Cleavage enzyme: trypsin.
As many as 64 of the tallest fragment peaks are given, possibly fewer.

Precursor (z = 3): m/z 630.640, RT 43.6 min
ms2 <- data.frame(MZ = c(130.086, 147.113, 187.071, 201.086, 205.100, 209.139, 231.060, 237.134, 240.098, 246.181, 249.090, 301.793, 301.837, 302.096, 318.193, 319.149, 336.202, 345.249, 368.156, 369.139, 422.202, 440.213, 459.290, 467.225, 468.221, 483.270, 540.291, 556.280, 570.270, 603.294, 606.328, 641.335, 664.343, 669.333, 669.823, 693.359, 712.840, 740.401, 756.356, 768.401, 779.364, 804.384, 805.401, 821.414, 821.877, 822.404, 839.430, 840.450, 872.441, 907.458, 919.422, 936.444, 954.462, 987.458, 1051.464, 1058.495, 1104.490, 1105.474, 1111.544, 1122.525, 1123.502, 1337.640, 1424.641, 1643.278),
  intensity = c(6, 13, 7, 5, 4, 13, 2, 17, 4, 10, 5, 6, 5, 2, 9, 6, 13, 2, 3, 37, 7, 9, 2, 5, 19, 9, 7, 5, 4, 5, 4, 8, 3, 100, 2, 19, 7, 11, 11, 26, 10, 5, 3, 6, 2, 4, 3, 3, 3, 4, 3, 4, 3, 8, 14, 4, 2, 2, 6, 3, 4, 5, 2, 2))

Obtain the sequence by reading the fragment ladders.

The uncharged mass of the precursor at m/z 630.640 (3+) is 1888.898 Da.

y ladder (C-terminus first), start = water + proton (19.018):
y1 147.113: +128.095 = K
y2 246.181: +99.068 = V
y3 345.249: +99.068 = V
y4 459.290: +114.041 = N
y5 606.328: +147.038 = M(+15.99)
y6 693.359: +87.031 = S
y7 821.414: +128.055 = Q
y8 936.444: +115.030 = D
y9 1051.464: +115.020 = D
Delta (MH+ - last y): 838.44 = an unassigned stretch

In the b series, reading runs from the N-terminus and begins at a proton (1.007):
b2 237.134: +236.127 = a mass that would fit H + V
b3 336.202: +99.068 = V
b4 483.270: +147.068 = F
b5 540.291: +57.021 = G
b6 669.333: +129.042 = E
b7 768.401: +99.068 = V
b8 839.430: +71.029 = A
b9 954.462: +115.032 = D

The steps fix <gap 236.127>VFGEVADDQSM[Oxidation]NVVK, where a mass stands for residues that they leave open.

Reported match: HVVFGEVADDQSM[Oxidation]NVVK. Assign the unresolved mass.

236.127 = HV (calculated 236.127)
Whole peptide: calculated 1888.899 Da, measured 1888.898.

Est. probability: 99%
Fragment annotation:
130.086,y1-NH3
147.113,y1
187.071,int GE
209.139,a2
231.060,int DD
237.134,b2
246.181,y2
302.096,int ADD
318.193,b3-H2O
336.202,b3
345.249,y3
459.290,y4
483.270,b4
540.291,b5
606.328,y5
641.335,a6
669.333,b6
693.359,y6
768.401,b7
804.384,y7-NH3
821.414,y7
839.430,b8
872.441,y8-CH4SO
919.422,y8-NH3
936.444,y8
954.462,b9
1051.464,y9
1104.490,y10-H2O
1105.474,y10-NH3